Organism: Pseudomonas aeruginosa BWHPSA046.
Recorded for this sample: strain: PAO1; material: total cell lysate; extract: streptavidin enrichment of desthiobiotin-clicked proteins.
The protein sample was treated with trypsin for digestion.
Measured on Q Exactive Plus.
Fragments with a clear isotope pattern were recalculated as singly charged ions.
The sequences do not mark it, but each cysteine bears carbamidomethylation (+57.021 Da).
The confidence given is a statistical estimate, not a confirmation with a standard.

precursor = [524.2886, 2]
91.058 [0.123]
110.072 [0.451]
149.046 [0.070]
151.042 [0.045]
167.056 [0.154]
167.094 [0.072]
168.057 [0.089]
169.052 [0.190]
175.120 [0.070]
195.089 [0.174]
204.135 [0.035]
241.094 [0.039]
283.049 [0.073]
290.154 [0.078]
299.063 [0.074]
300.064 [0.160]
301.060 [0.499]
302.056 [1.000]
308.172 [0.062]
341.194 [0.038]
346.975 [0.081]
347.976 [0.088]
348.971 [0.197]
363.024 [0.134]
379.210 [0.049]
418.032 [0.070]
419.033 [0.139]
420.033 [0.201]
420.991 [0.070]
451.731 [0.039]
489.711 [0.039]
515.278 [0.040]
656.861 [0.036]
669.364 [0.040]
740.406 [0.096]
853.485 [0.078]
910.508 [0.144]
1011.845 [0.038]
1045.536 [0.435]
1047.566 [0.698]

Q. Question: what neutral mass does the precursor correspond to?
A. By the relation M = (m/z − 1.00728) × 2, M is 1046.563 Da.

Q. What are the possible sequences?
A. HGIAVAGTHGK
Conf.: very strong

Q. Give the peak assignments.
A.
204.135,y2
341.194,y3
669.364,y7
740.406,y8
853.485,y9
910.508,y10
195.089,b2
308.172,b3
379.210,b4
167.094,a2
515.278,p-H2O^2
1047.566,p
110.072,immonium H